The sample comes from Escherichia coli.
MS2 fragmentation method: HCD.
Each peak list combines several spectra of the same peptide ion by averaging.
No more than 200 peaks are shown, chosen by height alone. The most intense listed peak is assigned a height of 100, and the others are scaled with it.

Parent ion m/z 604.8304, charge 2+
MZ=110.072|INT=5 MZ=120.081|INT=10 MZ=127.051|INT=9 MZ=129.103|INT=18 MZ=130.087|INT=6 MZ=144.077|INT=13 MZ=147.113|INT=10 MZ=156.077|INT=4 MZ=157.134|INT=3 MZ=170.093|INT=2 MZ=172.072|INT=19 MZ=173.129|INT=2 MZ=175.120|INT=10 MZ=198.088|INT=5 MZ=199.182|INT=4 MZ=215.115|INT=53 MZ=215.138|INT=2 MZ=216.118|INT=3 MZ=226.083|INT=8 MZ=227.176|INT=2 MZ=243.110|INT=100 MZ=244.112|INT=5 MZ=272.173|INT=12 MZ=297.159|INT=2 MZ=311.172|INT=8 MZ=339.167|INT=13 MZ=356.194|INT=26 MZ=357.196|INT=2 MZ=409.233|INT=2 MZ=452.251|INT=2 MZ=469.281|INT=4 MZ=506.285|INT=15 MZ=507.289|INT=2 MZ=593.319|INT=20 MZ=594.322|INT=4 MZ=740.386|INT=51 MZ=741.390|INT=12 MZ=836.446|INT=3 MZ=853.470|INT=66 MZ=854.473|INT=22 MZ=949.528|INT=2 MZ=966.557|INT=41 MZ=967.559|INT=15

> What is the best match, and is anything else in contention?
(cam)-NAIIFSPHPR
Reliability: 0.99

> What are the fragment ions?
y1 +R 175.120; y2 +P 272.173; y3 +H 409.233; y4 +P 506.285; y5 +S 593.319; y5(2+) 297.159; y6 +F 740.386; y7 +I 853.470; y8 +I 966.557; b1 +(cam)-N 172.072; b2 +A 243.110; b3 +I 356.194; b4 +I 469.281; y7-NH3 836.446; y8-NH3 949.528; b2-NH3 226.083; b3-NH3 339.167; b4-NH3 452.251; a1 144.077; a2 215.115; int II-CO 199.182; int II 227.176; immonium H 110.072; immonium F 120.081; a2+i 216.118; b2+i 244.112; b3+i 357.196; y4+i 507.289; y5+i 594.322; y6+i 741.390; y7+i 854.473; y8+i 967.559

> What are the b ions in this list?
b1, b2, b3 and b4.

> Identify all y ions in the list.
y1, y2, y3, y4, y5, y6, y7 and y8.

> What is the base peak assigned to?
m/z 243.110 is labelled b2, which refers to the first 2 residues (NA), charge 1+.

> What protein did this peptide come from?
Bifunctional aldehyde-alcohol dehydrogenase AdhE (adhE, P0A9Q7), residues 132 to 141.